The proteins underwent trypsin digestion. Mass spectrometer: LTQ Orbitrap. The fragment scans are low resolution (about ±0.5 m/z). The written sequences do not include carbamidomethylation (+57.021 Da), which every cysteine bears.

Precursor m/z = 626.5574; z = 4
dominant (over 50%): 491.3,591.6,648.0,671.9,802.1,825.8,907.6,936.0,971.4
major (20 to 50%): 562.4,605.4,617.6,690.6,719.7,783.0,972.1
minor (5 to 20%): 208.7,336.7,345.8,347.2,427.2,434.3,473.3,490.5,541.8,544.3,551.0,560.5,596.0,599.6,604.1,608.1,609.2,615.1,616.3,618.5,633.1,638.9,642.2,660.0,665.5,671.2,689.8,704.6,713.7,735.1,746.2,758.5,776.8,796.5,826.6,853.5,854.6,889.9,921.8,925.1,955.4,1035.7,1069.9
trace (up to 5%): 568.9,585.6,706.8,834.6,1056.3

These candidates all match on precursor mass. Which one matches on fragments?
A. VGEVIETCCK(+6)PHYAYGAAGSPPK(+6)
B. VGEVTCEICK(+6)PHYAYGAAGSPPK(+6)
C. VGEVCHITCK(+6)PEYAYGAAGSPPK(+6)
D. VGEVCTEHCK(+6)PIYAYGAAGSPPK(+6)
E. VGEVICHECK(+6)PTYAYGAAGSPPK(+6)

C; VGEVCHITCK(+6)PEYAYGAAGSPPK(+6).

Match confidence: almost certain, 99%
Annotated peaks: 347.2 -> y3, 434.3 -> y4, 491.3 -> y5, 562.4 -> y6, 690.6 -> y8, 345.8 -> y8^2, 853.5 -> y9, 427.2 -> y9^2, 609.2 -> y12^2, 802.1 -> y22^3, 1056.3 -> b9, 596.0 -> b10^2, 825.8 -> b14^2, 551.0 -> b14^3, 907.6 -> b15^2, 605.4 -> b15^3, 936.0 -> b16^2, 971.4 -> b17^2, 671.9 -> b18^3, 1035.7 -> b19^2, 719.7 -> b20^3, 616.3 -> y7-NH3, 473.3 -> y5-H2O or b12^3